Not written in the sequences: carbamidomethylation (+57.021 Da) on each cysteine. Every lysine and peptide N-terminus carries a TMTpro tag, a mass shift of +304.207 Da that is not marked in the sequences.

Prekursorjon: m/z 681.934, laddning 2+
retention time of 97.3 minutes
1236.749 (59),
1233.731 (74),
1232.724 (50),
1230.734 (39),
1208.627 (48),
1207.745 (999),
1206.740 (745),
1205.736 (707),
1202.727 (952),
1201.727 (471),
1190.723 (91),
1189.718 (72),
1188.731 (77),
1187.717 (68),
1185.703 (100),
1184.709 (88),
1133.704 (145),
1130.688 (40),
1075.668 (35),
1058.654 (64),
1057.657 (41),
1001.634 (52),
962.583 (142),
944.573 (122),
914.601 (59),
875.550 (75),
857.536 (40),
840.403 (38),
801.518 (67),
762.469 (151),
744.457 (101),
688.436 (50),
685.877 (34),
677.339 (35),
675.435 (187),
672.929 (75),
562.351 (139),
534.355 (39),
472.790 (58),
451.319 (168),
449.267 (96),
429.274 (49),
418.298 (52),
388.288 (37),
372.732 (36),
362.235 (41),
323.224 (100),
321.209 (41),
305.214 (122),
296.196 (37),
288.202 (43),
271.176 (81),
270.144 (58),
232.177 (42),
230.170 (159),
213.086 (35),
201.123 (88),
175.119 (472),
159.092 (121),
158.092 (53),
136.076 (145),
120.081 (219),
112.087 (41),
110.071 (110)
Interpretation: GSILSLSLLR - 99%
Elemental formula: C55[13C]7H112N14[15N]2O17
Monoisotopic mass: 1361.8567 Da
Share of listed intensity explained: 26%
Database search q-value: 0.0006
Protein match: Alpha-mannosidase 2C1 (MAN2C1, Q9NTJ4)
Taxon: Homo sapiens
Peak annotations:
1236.749 (59) "?",
1233.731 (74) "?",
1232.724 (50) "?",
1230.734 (39) "?",
1208.627 (48) "?",
1207.745 (999) "?",
1206.740 (745) "?",
1205.736 (707) "?",
1202.727 (952) "?",
1201.727 (471) "?",
1190.723 (91) "?",
1189.718 (72) "?",
1188.731 (77) "?",
1187.717 (68) "?",
1185.703 (100) "?",
1184.709 (88) "?",
1133.704 (145) "?",
1130.688 (40) "?",
1075.668 (35) "b8",
1058.654 (64) "?",
1057.657 (41) "b8-H2O",
1001.634 (52) "y9",
962.583 (142) "b7",
944.573 (122) "b7-H2O",
914.601 (59) "y8",
875.550 (75) "b6",
857.536 (40) "b6-H2O",
840.403 (38) "?",
801.518 (67) "y7",
762.469 (151) "b5",
744.457 (101) "b5-H2O",
688.436 (50) "y6",
685.877 (34) "?",
677.339 (35) "?",
675.435 (187) "b4",
672.929 (75) "precursor-H2O++",
562.351 (139) "b3",
534.355 (39) "a3",
472.790 (58) "?",
451.319 (168) "?",
449.267 (96) "b2",
429.274 (49) "?",
418.298 (52) "?",
388.288 (37) "?",
372.732 (36) "?",
362.235 (41) "b1",
323.224 (100) "?",
321.209 (41) "?",
305.214 (122) "whole tag",
296.196 (37) "?",
288.202 (43) "y2",
271.176 (81) "y2-NH3",
270.144 (58) "?",
232.177 (42) "?",
230.170 (159) "?",
213.086 (35) "?",
201.123 (88) "?",
175.119 (472) "y1",
159.092 (121) "?",
158.092 (53) "y1-NH3",
136.076 (145) "?",
120.081 (219) "?",
112.087 (41) "imm R-NH3",
110.071 (110) "?"

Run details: Species of origin: Homo sapiens. The protein sample was treated with trypsin for digestion. Instrument: Orbitrap Exploris 480, HCD.